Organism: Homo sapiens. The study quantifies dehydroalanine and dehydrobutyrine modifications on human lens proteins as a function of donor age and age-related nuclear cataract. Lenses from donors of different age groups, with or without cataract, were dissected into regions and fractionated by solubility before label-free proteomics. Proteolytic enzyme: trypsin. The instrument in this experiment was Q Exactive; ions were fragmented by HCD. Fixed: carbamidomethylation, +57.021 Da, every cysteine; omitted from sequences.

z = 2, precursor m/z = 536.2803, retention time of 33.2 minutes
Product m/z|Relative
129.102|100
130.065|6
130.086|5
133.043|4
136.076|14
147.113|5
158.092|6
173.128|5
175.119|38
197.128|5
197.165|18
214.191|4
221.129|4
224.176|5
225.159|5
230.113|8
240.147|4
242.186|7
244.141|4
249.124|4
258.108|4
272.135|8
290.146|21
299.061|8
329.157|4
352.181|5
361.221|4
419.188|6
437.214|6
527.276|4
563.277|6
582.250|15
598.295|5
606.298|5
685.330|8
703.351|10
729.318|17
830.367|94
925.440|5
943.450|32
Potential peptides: {"KITFYEDR": 0.99}
Modifications: none | Formula: C49H74N12O15 | Calculated monoisotopic mass: 1070.5397 Da | Share of listed intensity explained: 56% | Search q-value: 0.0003
Peaks accounted for: 175.119 (y1), 290.146 (y2), 419.188 (y3), 582.250 (y4), 729.318 (y5), 830.367 (y6), 943.450 (y7), 242.186 (b2), 158.092 (y1-NH3), 272.135 (y2-H2O), 925.440 (y7-H2O), 224.176 (b2-H2O), 225.159 (b2-NH3), 214.191 (a2), 527.276 (parent-H2O++), 221.129 (internal TF-CO), 249.124 (internal TF), 136.076 (Imm-Y)